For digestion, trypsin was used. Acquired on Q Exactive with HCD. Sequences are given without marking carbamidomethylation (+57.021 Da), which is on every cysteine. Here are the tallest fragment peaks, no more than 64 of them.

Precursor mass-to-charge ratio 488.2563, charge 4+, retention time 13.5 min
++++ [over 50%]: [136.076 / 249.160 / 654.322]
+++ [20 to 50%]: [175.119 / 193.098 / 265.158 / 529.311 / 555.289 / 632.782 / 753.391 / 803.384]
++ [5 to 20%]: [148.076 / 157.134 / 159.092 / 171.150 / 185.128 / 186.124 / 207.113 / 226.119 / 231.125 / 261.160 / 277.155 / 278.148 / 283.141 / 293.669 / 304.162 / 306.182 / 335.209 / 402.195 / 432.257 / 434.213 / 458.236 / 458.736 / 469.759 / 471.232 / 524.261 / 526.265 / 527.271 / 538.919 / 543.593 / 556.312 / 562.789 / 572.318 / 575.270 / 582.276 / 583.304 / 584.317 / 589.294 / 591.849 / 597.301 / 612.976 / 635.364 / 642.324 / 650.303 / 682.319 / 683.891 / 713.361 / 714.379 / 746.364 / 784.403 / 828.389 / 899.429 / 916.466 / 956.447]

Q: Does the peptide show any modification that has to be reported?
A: Yes. Modification(s): deamidation on N9.

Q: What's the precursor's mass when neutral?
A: 1948.996 Da, which is the difference m/z − 1.00728 multiplied by 4.

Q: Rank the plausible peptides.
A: IANRELEAN(+0.98)GKVGATYSR (confidence 0.98)

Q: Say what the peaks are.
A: 136.076 -> immonium Y, 157.134 -> a2, 175.119 -> y1, 185.128 -> b2, 469.759 -> y9(2+), 471.232 -> ANRE internal, 526.265 -> y4, 527.271 -> y10(2+), 562.789 -> y11(2+), 584.317 -> b5, 597.301 -> y5, 612.976 -> y17(3+), 654.322 -> y6, 753.391 -> y7